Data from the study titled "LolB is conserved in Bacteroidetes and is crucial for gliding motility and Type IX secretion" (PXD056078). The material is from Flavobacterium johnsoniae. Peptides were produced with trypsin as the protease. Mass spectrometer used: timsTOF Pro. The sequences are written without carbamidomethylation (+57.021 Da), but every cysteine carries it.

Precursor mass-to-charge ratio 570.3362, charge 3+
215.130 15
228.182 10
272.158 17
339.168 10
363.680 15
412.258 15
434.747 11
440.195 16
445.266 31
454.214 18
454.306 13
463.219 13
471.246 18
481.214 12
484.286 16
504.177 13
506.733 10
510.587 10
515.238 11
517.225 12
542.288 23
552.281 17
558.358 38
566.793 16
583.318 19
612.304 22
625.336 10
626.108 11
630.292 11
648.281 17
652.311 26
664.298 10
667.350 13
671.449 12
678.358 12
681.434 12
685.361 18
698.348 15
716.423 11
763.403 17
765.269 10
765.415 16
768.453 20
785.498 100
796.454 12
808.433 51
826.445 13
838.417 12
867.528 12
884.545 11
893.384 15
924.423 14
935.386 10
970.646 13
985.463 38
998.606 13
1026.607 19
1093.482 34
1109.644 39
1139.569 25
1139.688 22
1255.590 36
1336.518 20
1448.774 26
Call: IIEQVQNVNLINALK
Conf.: 90%
PTMs: none
Theoretical neutral mass: 1707.9883 Da
Neutral mass: 1707.987 Da
Order not shown by the fragments: I1-Q4, V5-Q6, I11-K15
Peaks accounted for: {"int(LINA)": 412.258, "b4+": 484.286, "y5+": 558.358, "y6+": 671.449, "y7-NH3+": 768.453, "y7+": 785.498, "b7-NH3+": 808.433, "y8-NH3+": 867.528, "y8+": 884.545, "y9+": 998.606, "y10-NH3+": 1109.644}